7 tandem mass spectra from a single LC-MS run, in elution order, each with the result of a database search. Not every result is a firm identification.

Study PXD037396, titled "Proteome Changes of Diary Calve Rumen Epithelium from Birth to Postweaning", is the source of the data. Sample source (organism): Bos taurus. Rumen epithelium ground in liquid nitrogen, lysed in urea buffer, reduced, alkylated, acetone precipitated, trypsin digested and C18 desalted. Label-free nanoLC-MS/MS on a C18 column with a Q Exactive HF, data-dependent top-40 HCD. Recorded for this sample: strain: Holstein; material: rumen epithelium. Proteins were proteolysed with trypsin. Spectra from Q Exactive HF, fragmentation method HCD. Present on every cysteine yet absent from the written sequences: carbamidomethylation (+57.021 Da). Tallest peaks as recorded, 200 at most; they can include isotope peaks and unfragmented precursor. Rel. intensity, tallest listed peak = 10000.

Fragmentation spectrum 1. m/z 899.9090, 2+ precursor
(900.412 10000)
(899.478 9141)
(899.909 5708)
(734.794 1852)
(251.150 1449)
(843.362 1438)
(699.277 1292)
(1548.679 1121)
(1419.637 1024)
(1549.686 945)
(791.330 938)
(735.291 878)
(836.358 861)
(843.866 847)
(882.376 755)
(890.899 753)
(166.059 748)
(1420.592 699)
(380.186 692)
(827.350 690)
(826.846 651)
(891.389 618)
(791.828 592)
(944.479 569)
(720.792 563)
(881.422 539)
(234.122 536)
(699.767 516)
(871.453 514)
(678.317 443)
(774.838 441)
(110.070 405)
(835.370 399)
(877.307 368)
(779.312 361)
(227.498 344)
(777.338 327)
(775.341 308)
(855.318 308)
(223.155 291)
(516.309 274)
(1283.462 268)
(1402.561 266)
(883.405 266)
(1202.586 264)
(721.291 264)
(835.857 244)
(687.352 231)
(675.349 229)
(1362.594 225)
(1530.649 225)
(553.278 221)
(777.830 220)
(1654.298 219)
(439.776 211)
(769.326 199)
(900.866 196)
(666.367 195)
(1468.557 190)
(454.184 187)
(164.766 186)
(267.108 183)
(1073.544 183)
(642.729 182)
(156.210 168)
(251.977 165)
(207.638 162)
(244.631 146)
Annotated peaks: no assignments
Interpretation: no reliable match
Measured neutral mass: 1797.803 Da

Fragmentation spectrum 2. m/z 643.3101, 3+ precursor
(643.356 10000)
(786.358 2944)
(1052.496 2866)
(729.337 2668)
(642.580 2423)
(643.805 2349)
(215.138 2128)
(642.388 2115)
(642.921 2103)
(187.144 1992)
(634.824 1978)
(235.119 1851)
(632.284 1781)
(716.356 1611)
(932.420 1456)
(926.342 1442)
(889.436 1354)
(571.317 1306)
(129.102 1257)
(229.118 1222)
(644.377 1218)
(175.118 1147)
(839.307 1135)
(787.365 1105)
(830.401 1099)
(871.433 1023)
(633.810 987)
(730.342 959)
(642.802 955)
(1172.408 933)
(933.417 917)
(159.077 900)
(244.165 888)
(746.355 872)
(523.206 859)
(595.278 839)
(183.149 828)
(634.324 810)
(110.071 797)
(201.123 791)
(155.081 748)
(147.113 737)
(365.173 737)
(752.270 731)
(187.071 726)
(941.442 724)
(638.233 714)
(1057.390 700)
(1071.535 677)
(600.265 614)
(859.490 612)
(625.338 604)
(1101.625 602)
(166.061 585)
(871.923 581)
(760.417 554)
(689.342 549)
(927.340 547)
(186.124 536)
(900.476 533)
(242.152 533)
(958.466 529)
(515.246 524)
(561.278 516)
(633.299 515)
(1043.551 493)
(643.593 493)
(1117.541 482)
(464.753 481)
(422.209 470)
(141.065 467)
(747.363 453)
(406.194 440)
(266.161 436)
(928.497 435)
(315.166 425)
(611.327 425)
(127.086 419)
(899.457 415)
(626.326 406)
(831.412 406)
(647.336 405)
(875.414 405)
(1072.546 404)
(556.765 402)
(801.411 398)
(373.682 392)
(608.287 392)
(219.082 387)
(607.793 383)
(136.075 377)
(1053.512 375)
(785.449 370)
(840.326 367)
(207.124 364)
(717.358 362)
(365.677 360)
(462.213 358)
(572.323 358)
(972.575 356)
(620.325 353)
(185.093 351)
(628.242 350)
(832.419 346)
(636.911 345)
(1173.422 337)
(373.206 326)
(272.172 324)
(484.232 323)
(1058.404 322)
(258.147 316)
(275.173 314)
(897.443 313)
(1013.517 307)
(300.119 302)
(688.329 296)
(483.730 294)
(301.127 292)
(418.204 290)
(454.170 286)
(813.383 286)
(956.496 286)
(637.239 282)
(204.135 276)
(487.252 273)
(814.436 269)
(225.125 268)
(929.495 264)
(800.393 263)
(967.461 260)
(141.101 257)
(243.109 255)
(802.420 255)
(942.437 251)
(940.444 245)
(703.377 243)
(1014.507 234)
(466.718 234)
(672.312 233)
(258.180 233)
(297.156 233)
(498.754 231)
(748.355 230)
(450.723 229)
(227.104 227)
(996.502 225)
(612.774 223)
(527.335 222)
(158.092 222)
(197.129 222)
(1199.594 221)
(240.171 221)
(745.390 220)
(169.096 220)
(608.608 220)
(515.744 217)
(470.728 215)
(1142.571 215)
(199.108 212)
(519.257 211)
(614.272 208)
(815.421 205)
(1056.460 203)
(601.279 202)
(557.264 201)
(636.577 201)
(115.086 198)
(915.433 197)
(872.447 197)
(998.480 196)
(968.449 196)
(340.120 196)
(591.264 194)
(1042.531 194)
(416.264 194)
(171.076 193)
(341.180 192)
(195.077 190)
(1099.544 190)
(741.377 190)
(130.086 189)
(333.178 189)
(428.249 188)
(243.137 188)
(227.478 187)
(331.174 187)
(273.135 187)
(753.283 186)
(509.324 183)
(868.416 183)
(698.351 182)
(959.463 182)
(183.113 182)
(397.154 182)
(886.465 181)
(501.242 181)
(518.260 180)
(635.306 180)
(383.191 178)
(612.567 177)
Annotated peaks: 110.071 Imm-H, 129.102 y1-H2O, 130.086 y1-NH3, 147.113 y1, 159.077 a2, 186.124 y2-H2O, 187.071 b2, 204.135 y2, 300.119 b3, 315.166 y3-H2O, 333.178 y3, 365.173 y7(2+), 365.677 y7(2+)+i, 462.213 y4, 466.718 b10(2+), 498.754 y10(2+), 515.246 b11(2+), 515.744 b11(2+)+i, 518.260 y11-H2O(2+), 561.278 int P[+15.9949]GPHGV, 614.272 y6-H2O, 632.284 y6, 729.337 y7, 730.342 y7+i, 786.358 y8, 787.365 y8+i, 871.433 y18(2+), 875.414 b9, 899.457 y9, 932.420 b10, 933.417 b10+i, 996.502 y10, 1142.571 b12, 1199.594 b13
Interpretation: GEP[+15.9949]GPHGVQGPIGPP[+15.9949]GEEGK
Match probability: 0.70
Measured neutral mass: 1926.908 Da

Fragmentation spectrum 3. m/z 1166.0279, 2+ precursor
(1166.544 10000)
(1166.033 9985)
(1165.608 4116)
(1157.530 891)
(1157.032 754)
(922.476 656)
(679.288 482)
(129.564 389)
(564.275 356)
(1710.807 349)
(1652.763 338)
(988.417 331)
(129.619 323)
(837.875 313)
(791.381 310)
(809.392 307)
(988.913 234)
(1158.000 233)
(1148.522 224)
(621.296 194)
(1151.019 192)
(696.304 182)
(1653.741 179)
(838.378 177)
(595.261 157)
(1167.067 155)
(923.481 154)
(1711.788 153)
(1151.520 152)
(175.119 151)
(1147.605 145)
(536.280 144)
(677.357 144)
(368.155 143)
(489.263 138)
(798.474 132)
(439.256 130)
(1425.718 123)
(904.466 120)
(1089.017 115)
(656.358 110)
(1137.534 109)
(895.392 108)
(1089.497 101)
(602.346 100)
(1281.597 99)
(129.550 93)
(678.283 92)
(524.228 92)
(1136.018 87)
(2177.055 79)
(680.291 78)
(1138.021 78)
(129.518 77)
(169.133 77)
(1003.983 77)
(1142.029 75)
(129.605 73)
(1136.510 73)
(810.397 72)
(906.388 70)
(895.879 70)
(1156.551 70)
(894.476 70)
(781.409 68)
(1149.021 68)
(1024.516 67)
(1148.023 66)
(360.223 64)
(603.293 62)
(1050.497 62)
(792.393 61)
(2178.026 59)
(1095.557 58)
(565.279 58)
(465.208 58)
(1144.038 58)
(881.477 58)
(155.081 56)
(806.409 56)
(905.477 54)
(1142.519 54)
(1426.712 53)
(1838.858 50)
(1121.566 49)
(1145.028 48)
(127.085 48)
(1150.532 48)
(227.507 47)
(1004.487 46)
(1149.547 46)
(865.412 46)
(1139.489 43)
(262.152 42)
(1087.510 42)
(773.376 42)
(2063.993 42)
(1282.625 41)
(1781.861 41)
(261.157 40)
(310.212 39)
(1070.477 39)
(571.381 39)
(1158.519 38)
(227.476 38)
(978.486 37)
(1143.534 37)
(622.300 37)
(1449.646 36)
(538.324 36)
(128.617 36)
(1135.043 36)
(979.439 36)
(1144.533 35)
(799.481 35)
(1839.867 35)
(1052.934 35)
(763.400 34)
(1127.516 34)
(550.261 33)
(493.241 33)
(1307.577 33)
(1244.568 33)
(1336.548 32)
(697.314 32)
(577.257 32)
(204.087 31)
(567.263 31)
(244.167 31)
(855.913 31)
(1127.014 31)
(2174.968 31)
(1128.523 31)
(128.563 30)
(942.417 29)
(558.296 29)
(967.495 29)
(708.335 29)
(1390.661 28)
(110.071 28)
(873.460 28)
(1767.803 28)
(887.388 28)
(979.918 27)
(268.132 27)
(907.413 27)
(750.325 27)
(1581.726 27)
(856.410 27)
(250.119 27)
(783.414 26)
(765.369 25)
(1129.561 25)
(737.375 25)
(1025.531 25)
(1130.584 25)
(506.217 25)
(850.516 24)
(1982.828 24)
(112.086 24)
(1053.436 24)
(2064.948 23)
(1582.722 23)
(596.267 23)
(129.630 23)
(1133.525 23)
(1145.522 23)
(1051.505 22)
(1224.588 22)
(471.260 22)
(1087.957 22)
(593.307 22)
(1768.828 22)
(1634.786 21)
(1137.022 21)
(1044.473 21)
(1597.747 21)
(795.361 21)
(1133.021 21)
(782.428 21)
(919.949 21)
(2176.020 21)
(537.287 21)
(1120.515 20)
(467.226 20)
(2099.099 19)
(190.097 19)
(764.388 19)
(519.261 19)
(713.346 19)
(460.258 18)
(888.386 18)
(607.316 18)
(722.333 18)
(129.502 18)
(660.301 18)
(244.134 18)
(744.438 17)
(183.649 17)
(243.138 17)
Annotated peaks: no assignments
Interpretation: unassigned
Measured neutral mass: 2330.041 Da

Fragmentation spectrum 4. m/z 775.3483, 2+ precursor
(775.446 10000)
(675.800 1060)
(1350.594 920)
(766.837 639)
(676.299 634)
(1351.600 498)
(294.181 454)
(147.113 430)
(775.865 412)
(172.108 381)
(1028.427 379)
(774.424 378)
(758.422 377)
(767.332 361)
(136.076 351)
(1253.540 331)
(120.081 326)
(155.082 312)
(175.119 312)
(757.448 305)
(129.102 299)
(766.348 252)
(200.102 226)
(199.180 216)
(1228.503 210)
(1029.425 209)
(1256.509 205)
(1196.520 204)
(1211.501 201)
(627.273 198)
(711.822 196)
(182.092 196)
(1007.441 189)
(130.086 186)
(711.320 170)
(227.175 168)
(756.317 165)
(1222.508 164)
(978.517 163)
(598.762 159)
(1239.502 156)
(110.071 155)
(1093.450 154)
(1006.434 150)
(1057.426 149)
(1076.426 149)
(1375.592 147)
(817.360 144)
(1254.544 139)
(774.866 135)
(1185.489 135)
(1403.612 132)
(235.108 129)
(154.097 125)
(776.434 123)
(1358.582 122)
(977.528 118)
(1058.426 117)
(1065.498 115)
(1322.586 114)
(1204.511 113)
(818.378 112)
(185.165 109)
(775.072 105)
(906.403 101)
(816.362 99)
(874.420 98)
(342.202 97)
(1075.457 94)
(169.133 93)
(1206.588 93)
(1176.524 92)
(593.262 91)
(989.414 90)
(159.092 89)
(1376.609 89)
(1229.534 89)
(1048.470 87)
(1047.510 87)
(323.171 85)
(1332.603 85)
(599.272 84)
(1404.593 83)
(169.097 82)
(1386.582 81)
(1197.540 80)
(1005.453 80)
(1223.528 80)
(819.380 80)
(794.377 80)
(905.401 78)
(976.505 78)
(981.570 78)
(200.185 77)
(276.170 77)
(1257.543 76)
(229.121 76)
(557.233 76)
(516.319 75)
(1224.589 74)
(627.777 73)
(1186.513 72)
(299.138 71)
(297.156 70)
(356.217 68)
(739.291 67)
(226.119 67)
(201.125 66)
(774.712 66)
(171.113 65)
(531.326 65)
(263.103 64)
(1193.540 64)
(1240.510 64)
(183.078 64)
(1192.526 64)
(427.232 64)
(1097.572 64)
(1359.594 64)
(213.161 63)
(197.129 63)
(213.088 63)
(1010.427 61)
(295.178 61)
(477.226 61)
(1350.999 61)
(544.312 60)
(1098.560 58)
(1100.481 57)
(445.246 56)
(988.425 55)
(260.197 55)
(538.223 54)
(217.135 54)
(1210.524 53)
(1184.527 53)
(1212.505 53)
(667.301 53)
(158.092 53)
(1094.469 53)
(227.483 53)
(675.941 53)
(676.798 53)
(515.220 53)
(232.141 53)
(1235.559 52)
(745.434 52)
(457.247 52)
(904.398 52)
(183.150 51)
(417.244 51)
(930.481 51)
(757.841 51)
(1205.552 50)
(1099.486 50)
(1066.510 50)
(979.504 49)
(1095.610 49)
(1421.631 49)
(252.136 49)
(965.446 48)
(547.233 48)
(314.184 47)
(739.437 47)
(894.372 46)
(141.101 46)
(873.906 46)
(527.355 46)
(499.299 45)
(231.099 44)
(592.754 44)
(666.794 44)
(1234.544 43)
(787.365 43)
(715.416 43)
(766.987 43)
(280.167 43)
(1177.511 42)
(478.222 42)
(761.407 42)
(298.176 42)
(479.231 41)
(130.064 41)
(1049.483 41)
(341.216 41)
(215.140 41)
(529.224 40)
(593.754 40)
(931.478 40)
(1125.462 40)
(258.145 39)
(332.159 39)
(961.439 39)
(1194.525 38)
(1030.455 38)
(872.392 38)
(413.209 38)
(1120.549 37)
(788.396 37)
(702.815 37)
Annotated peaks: 120.081 Imm-F, 129.102 y1-H2O, 130.086 y1-NH3, 136.076 Imm-Y, 141.101 int AP-CO, 147.113 y1, 155.082 int PG, 169.097 int AP, 172.108 a2, 182.092 b2-H2O, 183.078 b2-NH3, 200.102 b2, 226.119 int APG, 276.170 y2-H2O, 294.181 y2, 297.156 b3, 323.171 int APGP, 457.247 y3, 557.233 int PGPAPD[+21.9819], 598.762 y10(2+), 627.273 y11(2+), 627.777 y11(2+)+i, 666.794 y12-H2O(2+), 667.301 y12-H2O(2+)+i, 675.800 y12(2+), 676.299 y12(2+)+i, 676.798 y12(2+)+2i, 702.815 y13-NH3(2+), 711.320 y13(2+), 711.822 y13(2+)+i, 739.291 b8-NH3, 756.317 b8, 766.348 precursor-H2O(2+), 766.837 precursor-NH3(2+), 767.332 precursor-NH3(2+)+i, 794.377 y6, 988.425 b10-H2O, 1006.434 b10, 1007.441 b10+i, 1010.427 y8-H2O, 1028.427 y8, 1029.425 y8+i, 1075.457 b11-H2O, 1076.426 b11-NH3, 1093.450 b11, 1196.520 y10, 1239.502 b12-NH3, 1240.510 b12-NH3+i, 1253.540 y11, 1254.544 y11+i, 1256.509 b12, 1332.603 y12-H2O, 1350.594 y12, 1351.600 y12+i, 1404.593 y13-NH3, 1421.631 y13
Interpretation: QAPGPAPDYSSYFK with a sodium ion in place of a proton (+21.982 Da); the site is not settled
Match probability: 0.90
Measured neutral mass: 1548.682 Da

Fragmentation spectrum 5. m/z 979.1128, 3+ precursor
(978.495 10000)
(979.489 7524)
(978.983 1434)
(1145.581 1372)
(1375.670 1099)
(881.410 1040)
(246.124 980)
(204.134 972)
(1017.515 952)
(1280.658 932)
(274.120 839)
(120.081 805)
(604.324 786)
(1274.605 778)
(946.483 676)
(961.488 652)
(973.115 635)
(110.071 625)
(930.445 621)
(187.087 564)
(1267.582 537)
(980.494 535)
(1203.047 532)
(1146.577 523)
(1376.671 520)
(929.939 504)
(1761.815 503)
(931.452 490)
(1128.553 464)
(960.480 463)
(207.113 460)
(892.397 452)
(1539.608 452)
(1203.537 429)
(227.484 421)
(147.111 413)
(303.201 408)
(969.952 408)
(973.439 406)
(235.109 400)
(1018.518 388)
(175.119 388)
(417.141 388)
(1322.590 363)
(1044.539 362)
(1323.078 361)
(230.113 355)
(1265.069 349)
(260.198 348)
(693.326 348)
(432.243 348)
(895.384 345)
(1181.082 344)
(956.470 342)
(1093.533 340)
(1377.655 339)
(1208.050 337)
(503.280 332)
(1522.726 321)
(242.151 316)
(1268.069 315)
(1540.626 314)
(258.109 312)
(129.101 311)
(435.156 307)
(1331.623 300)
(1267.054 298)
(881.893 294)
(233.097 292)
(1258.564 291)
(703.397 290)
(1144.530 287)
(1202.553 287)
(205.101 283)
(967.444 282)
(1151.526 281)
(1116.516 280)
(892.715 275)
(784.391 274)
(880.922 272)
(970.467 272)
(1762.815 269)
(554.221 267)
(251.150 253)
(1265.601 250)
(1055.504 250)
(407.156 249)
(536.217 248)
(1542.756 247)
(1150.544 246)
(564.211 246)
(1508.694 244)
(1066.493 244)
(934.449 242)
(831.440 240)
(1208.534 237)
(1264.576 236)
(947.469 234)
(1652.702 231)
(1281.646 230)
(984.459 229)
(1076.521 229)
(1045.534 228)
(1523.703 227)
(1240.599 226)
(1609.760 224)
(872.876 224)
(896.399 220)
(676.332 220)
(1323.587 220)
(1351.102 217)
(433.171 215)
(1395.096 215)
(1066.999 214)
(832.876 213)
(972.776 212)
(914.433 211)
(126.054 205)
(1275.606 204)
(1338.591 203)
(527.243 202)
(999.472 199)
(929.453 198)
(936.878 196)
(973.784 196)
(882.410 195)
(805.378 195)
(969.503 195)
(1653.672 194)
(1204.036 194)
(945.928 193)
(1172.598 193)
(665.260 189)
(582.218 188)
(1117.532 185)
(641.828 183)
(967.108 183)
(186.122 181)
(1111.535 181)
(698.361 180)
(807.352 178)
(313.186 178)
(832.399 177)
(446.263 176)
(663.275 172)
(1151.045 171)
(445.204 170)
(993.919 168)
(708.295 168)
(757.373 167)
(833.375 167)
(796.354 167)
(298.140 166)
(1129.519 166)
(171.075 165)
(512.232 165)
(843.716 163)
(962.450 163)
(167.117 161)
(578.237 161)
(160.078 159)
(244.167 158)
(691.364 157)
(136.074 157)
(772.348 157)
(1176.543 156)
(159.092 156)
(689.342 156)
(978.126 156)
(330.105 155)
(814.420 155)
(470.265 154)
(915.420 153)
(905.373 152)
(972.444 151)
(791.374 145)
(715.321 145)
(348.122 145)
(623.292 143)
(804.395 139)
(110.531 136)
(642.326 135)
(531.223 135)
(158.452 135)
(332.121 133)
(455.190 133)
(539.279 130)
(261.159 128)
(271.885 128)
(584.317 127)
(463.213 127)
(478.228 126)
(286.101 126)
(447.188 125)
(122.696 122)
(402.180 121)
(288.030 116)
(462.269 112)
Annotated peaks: 110.071 Imm-H, 120.081 Imm-F, 129.101 y1-H2O, 147.111 y1, 207.113 a2, 235.109 b2, 260.198 y2, 274.120 b3-H2O, 407.156 b4, 446.263 y4, 641.828 y11(2+), 642.326 y11(2+)+i, 698.361 y12(2+), 784.391 y7, 895.384 b15(2+), 914.433 y8-NH3, 936.878 b16-H2O(2+), 969.952 y16-NH3(2+), 973.115 precursor-NH3(3+), 993.919 b17-NH3(2+), 1044.539 y9, 1045.534 y9+i, 1128.553 y10-NH3, 1145.581 y10, 1146.577 y10+i, 1150.544 y19(2+), 1151.045 y19(2+)+i, 1208.050 y20(2+), 1264.576 y21(2+), 1265.069 y21(2+)+i, 1539.608 b13, 1652.702 b14
Interpretation: FSGDLDDQTCREDLHTLFSNHGEIK picked at isotope +1
Match probability: 0.85
Bond coverage: 12 of 24
Measured neutral mass: 2934.317 Da (M+1 peak)
Order not shown by the fragments: F1-S2, G3-D4, D7-D13, L17-F18, S19-H21, G22-E23

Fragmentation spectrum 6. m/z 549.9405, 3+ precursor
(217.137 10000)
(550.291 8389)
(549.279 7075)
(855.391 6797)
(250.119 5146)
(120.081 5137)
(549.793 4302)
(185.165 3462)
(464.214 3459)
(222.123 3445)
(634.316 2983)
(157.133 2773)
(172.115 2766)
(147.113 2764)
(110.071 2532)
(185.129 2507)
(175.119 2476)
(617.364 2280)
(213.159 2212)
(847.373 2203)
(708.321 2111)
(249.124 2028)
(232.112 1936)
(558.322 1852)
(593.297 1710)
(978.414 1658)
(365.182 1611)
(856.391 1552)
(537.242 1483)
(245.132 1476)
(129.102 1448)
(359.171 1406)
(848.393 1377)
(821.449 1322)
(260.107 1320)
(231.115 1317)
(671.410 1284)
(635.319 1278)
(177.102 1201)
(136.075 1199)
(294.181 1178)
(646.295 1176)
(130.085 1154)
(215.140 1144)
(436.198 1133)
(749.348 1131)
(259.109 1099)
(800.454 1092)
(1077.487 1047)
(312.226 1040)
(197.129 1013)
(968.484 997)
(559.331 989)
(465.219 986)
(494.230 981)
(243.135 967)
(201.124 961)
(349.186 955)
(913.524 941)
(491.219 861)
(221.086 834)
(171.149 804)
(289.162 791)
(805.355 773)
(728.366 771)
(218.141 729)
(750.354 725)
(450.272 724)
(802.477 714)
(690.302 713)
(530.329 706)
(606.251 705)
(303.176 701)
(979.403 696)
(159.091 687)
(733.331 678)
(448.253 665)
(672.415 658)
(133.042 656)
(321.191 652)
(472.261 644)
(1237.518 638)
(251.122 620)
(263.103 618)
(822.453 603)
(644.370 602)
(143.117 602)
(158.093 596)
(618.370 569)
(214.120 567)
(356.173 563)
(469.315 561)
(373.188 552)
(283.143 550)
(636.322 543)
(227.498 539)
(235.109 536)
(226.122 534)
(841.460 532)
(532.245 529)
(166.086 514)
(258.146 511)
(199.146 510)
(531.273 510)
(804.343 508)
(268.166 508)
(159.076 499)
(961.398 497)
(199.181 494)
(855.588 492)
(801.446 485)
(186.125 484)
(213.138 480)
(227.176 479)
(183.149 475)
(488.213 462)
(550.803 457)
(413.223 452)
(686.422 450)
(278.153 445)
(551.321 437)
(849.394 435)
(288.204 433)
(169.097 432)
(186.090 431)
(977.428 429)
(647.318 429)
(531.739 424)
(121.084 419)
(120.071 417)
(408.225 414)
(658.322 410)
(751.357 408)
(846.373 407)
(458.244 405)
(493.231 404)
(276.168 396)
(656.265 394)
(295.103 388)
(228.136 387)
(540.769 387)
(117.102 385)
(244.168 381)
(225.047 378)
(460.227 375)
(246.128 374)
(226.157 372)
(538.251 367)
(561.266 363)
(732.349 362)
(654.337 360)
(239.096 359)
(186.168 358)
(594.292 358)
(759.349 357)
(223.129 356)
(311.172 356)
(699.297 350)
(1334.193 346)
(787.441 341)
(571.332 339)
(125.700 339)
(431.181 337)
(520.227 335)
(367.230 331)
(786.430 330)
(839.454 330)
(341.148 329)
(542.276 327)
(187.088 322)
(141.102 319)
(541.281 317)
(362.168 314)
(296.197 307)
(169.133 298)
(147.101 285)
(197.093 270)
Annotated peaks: 133.042 Imm-C(cam), 158.093 y1-NH3, 175.119 y1, 185.165 a2, 186.168 a2+i, 213.159 b2, 276.168 y2, 312.226 b3, 436.198 y3, 520.227 y4-NH3, 537.242 y4, 571.332 b5, 733.331 y6, 759.349 y13-NH3(2+), 801.446 b7, 847.373 y7, 961.398 y8-NH3, 978.414 y8, 1077.487 y9, 1237.518 y10
Interpretation: LVVVCVMNN[-17.0265]VTCTR
Match probability: 0.30
Runners-up: LVVVCVMN[-17.0265]NVTCTR, probability 0.10
Measured neutral mass: 1646.800 Da

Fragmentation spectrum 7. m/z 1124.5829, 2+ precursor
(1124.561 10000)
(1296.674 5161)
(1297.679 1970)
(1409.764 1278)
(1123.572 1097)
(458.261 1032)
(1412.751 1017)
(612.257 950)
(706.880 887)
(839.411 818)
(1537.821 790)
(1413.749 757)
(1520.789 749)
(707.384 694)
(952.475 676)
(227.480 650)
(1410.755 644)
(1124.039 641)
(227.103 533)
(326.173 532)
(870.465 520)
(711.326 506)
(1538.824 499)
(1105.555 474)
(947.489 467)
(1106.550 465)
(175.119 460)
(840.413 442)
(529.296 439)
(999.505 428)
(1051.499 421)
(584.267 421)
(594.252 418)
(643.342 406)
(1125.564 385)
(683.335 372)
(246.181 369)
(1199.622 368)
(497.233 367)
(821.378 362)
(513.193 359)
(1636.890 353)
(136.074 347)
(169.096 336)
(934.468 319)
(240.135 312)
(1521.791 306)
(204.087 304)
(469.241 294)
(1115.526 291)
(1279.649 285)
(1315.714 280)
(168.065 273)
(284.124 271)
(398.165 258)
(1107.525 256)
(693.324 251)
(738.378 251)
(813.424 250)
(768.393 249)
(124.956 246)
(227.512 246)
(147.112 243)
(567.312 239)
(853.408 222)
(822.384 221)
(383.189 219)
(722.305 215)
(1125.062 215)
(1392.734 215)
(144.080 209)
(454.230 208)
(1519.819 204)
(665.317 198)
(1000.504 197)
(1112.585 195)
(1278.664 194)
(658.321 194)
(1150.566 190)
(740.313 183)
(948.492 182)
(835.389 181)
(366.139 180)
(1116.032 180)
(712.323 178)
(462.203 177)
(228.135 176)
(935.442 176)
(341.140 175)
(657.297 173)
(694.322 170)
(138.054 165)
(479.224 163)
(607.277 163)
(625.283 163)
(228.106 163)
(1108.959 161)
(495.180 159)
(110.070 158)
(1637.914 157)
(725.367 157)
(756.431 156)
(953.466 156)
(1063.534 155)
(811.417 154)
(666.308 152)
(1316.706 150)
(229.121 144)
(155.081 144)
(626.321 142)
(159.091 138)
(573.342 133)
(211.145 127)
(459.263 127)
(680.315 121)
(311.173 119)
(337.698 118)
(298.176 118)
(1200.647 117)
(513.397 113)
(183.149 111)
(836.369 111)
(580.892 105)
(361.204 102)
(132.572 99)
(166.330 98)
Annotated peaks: 147.112 y1, 169.096 int AP, 183.149 int LP-CO, 211.145 int LP, 228.135 int VQ, 246.181 y2, 284.124 int APD, 298.176 int LPS, 361.204 y3, 383.189 int APDV, 398.165 int NAPD, 458.261 y4, 459.263 y4+i, 529.296 y5, 584.267 a7, 594.252 b7-H2O, 612.257 b7, 626.321 y6-NH3, 643.342 y6, 683.335 a8, 693.324 b8-H2O, 694.322 b8-H2O+i, 711.326 b8, 756.431 y7, 821.378 b9-H2O, 822.384 b9-H2O+i, 870.465 y9, 934.468 b10-H2O, 935.442 b10-NH3, 947.489 y19(2+), 952.475 b10, 999.505 y10, 1000.504 y10+i, 1112.585 y11, 1199.622 y12, 1278.664 y13-H2O, 1279.649 y13-NH3, 1296.674 y13, 1297.679 y13+i, 1392.734 y14-NH3, 1409.764 y14, 1519.819 y15-H2O, 1520.789 y15-NH3, 1521.791 y15-NH3+i, 1537.821 y15, 1538.824 y15+i, 1636.890 y16
Interpretation: [+26.0157]-VDGGGAEVQLPSLEGGLNAPDVK
Match probability: 0.50
Measured neutral mass: 2247.151 Da